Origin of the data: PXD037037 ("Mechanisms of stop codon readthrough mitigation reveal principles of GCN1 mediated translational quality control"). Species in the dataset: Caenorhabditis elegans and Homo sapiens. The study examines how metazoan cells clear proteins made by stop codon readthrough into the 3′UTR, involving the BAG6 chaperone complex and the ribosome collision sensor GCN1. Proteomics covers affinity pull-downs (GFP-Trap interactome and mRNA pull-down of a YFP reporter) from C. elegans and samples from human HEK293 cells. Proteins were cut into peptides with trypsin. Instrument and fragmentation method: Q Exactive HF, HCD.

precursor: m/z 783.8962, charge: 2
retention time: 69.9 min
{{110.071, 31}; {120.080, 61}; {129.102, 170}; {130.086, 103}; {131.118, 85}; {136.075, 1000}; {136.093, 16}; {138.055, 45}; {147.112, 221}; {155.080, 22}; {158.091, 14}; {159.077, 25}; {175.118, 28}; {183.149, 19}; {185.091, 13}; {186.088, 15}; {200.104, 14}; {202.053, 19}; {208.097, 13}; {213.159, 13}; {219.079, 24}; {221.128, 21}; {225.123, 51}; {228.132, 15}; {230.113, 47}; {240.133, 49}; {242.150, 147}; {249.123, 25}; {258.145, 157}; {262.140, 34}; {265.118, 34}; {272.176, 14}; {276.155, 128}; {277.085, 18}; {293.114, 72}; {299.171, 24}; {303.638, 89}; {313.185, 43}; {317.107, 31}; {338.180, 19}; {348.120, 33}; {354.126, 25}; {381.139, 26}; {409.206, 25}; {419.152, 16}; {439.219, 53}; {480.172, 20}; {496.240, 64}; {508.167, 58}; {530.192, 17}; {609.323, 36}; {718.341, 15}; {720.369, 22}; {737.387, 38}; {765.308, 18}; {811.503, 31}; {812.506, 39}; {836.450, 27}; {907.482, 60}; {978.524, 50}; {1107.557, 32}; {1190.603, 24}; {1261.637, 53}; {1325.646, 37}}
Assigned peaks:
147.112  y1
262.140  y2
409.206  y3
496.240  y4
609.323  y5
737.387  y6
836.450  y7
907.482  y8
978.524  y9
1107.557  y10
1325.646  y12
242.150  b2
313.185  b3
129.102  y1-H2O
130.086  y1-NH3
1190.603  y11-CH4SO
1261.637  y12-CH4SO
718.341  y13-H2O++
225.123  b2-NH3
299.171  internal AVQ
348.120  internal AM(ox)E
120.080  immonium F
Potential peptides:
#1 IQAM(ox)EAAVQLSFDK - firm
Modifications: oxidation on M4 | Calculated monoisotopic mass: 1565.7759 Da | Precursor error: +1.2 ppm | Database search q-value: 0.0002 | Precursor neutral mass: 1565.778 Da